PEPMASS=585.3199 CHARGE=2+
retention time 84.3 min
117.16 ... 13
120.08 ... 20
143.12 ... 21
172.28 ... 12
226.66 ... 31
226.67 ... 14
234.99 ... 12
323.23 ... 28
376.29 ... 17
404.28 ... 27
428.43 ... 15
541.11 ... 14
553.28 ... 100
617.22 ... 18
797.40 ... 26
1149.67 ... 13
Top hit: [+304.2071]-VC[+45.9877]PFAGIL
Certainty: low
Measured neutral mass: 1168.625 Da
Identified fragments:
mz,ion
404.28,b(1)
553.28,b(2)
797.40,b(4)
376.29,a(1)
120.08,immonium F

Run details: Taxonomy: Homo sapiens. Digest: trypsin. Setup: Orbitrap Exploris 480, HCD.